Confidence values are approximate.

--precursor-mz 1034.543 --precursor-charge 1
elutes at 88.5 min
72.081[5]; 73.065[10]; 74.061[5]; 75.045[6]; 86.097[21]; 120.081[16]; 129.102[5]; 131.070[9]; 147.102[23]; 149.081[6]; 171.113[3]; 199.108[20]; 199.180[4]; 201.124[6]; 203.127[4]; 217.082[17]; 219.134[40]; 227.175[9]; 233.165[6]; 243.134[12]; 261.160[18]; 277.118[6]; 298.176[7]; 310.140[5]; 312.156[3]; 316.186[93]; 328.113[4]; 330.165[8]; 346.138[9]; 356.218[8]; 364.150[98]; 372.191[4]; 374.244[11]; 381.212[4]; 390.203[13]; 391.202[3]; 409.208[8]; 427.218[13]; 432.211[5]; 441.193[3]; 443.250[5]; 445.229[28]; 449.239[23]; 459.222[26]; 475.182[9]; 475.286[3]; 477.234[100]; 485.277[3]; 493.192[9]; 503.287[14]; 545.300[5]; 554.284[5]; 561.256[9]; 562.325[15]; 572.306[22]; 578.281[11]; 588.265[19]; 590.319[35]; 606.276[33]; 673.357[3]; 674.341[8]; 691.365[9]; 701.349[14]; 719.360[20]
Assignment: SEFLIEPTV
Posterior probability: 0.99
PTMs: none; Calculated mass: 1033.5332 Da; Bonds covered: 6 of 8; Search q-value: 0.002; Protein match: Zinc finger protein 292 (ZNF292, O60281); Residues: 392-400
Explained peaks:
72.081[5] [immonium V]; 73.065[10] [?]; 74.061[5] [immonium T]; 75.045[6] [?]; 86.097[21] [immonium L/I]; 120.081[16] [immonium F]; 129.102[5] [?]; 131.070[9] [?]; 147.102[23] [?]; 149.081[6] [?]; 171.113[3] [int(PT-CO)]; 199.108[20] [int(PT)]; 199.180[4] [int(LI-CO)]; 201.124[6] [y2-H2O]; 203.127[4] [?]; 217.082[17] [b2]; 219.134[40] [y2]; 227.175[9] [int(LI)]; 233.165[6] [int(FL-CO)]; 243.134[12] [int(IE)]; 261.160[18] [int(FL)]; 277.118[6] [int(EF)]; 298.176[7] [y3-H2O]; 310.140[5] [?]; 312.156[3] [?]; 316.186[93] [y3]; 328.113[4] [?]; 330.165[8] [?]; 346.138[9] [?]; 356.218[8] [int(LIE)]; 364.150[98] [b3]; 372.191[4] [int(EFL-H2O)]; 374.244[11] [int(FLI)]; 381.212[4] [?]; 390.203[13] [int(EFL)]; 391.202[3] [?]; 409.208[8] [?]; 427.218[13] [y4-H2O]; 432.211[5] [?]; 441.193[3] [?]; 443.250[5] [?]; 445.229[28] [y4]; 449.239[23] [a4]; 459.222[26] [b4-H2O]; 475.182[9] [?]; 475.286[3] [?]; 477.234[100] [b4]; 485.277[3] [?]; 493.192[9] [?]; 503.287[14] [int(EFLI)]; 545.300[5] [?]; 554.284[5] [?]; 561.256[9] [?]; 562.325[15] [a5]; 572.306[22] [b5-H2O]; 578.281[11] [?]; 588.265[19] [?]; 590.319[35] [b5]; 606.276[33] [?]; 673.357[3] [?]; 674.341[8] [?]; 691.365[9] [a6]; 701.349[14] [b6-H2O]; 719.360[20] [b6]

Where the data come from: Sample: Homo sapiens. Recorded for this sample: strain: HMy2.C1R transfected with HLA-B*40:02; material: B lymphoblastoid cells; extract: HLA class I-bound peptides (W6/32 immunoaffinity, acid elution). Undigested sample; no protease applied. Fragment spectra were generated by HCD and measured on Q Exactive.